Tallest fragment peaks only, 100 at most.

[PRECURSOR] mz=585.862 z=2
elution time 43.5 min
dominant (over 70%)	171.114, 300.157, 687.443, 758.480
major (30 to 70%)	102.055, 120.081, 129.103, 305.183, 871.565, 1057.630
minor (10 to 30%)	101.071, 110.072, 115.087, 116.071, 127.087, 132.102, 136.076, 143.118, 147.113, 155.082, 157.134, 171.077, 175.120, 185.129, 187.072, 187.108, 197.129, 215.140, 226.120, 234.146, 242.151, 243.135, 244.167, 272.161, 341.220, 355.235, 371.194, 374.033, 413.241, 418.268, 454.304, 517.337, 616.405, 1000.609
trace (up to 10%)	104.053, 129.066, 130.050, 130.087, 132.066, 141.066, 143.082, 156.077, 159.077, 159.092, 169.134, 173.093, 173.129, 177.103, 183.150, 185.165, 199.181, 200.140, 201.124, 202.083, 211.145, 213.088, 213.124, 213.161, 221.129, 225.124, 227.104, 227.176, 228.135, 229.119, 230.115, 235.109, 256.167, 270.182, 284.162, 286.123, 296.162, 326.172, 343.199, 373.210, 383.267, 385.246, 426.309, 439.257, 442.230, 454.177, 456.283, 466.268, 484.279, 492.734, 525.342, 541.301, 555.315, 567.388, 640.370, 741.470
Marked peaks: [(147.113, "y1 +K"), (234.146, "y2 +S"), (305.183, "y3 +A"), (418.268, "y4 +I"), (517.337, "y5 +V"), (616.405, "y6 +V"), (687.443, "y7 +A"), (758.480, "y8 +A"), (871.565, "y9 +L"), (1000.609, "y10 +E"), (1057.630, "y11 +G"), (171.114, "b2 +LG"), (300.157, "b3 +E"), (413.241, "b4 +L"), (484.279, "b5 +A"), (555.315, "b6 +A"), (129.103, "y1-H2O"), (130.087, "y1-NH3"), (466.268, "b5-H2O"), (143.118, "a2"), (272.161, "a3"), (385.246, "a4"), (456.283, "a5"), (115.087, "internal AA-CO"), (141.066, "internal AS-H2O"), (143.082, "internal AA"), (157.134, "internal LA-CO"), (159.077, "internal AS"), (185.129, "internal LA"), (185.165, "internal VI-CO"), (187.072, "internal GE"), (213.161, "internal VI"), (215.140, "internal EL-CO"), (225.124, "internal EL-H2O"), (242.151, "internal AAV"), (243.135, "internal EL"), (256.167, "internal LAA"), (270.182, "internal AVV"), (341.220, "internal AAVV"), (355.235, "internal LAAV"), (371.194, "internal GELA"), (383.267, "internal AVVI"), (102.055, "Imm-E")]
Best hit: LGELAAVVIASK, probability 99%
Elemental formula: C53H95N13O16; Share of listed intensity explained: 65%; Bonds covered: 11 of 11; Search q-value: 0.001

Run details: Proteins were proteolysed with trypsin. Mass spectrometer: Orbitrap Exploris 480. Fragmentation method: HCD.